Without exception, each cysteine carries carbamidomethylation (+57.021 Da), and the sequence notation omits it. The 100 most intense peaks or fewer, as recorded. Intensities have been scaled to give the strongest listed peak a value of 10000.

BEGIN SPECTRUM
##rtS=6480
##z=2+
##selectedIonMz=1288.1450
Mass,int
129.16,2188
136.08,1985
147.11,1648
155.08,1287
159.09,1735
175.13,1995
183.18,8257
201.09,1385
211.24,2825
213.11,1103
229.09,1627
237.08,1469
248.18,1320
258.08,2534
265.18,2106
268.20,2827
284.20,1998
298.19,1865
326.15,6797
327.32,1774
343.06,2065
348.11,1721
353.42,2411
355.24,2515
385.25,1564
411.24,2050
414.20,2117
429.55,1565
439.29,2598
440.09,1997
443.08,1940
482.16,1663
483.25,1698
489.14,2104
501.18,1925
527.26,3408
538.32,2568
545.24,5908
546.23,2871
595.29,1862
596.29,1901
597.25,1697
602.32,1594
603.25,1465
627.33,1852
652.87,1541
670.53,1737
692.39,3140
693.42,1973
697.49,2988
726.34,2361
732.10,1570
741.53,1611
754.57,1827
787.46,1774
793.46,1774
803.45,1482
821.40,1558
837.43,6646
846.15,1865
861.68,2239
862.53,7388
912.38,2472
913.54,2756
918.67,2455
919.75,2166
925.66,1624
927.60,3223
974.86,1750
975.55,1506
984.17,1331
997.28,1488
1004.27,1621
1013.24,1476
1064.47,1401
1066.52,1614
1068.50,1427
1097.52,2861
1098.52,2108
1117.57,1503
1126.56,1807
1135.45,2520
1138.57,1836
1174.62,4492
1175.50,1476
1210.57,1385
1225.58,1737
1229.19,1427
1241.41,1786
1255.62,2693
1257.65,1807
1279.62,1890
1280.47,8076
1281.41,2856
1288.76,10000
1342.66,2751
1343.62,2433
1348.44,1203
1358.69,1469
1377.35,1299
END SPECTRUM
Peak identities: 175.13 y1, 489.14 y4, 741.53 y6, 927.60 y8, 1097.52 y10, 1210.57 y11, 229.09 b2, 326.15 b3, 439.29 b4, 602.32 b5, 1117.57 b9, 211.24 b2-H2O, 201.09 a2, 298.19 a3, 411.24 a4, 136.08 Imm-Y, 159.09 Imm-W, 1098.52 y10 isotope
Peptide call: VEPLYSEWLTFIGISVDHAENR (near certain)
Mods: none | Chemical formula: C118H175N29O36 | Monoisotopic mass: 2574.2755 Da | Error: -0.0 ppm | Protein match: Formamidase (MSMEI_5190, I7GF71) | Protein positions: 307-328 | Observed mass: 2574.275 Da

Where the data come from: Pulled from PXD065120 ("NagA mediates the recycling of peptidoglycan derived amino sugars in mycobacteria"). The sample originates from Mycolicibacterium smegmatis. Experimental condition: material: whole cells; medium: Middlebrook 7H9; time: mid-exponential phase (OD600 0.8); genotype: wild type. The protein sample was treated with trypsin for digestion. The measurements were made on Orbitrap Fusion. Low-resolution MS/MS; allow 0.5 m/z on fragment masses.